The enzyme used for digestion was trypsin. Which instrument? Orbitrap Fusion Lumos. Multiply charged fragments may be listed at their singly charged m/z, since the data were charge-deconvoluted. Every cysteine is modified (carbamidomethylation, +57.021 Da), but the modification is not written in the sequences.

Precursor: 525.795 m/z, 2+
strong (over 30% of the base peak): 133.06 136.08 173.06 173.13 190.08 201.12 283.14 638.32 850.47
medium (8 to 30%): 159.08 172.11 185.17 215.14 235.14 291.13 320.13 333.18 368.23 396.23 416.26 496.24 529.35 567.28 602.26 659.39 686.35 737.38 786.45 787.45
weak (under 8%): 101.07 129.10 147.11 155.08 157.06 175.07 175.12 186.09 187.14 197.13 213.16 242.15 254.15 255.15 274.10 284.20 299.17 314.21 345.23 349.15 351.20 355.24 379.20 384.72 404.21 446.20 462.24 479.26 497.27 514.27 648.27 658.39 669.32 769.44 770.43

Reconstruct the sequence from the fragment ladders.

With m/z 525.795 and charge 2+, the precursor has a neutral mass of 1049.575 Da.

y series, read from the C-terminus, starting from water plus a proton (19.018):
y1 147.11: +128.09 = K
y(n) 333.18: +186.07 = maybe W, or A + D, or E + G; order not shown
y(n) 496.24: +163.06 = Y
y(n) 567.28: +71.04 = A
y(n) 638.32: +71.04 = A
y(n) 737.38: +99.06 = V
y(n) 850.47: +113.09 = L/I
The whole peptide (MH+) lies 200.11 above the last y ion, matching maybe L/I + S, or T + V; order not shown

Series: b; read from: N-terminus; start: a proton (1.007):
b2 201.12: +200.11 = maybe L/I + S, or T + V; order not shown
b3 314.21: +113.09 = L/I

From these steps alone: (200.11 Da)LVAAY(186.07 Da)K. L stands for leucine or isoleucine, which have the same mass.

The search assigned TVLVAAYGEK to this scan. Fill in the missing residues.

200.11 = TV (calculated 200.116)
186.07 = GE (calculated 186.064)
The whole peptide comes to 1049.576 Da, against 1049.575 measured.

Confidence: near certain, 99%
Annotation: 129.10 y1-H2O | 136.08 Imm-Y | 147.11 y1 | 173.13 a2 | 201.12 b2 | 242.15 VAA internal | 284.20 LVA internal | 314.21 b3 | 333.18 y3 | 355.24 LVAA internal | 496.24 y4 | 567.28 y5 | 638.32 y6 | 737.38 y7 | 850.47 y8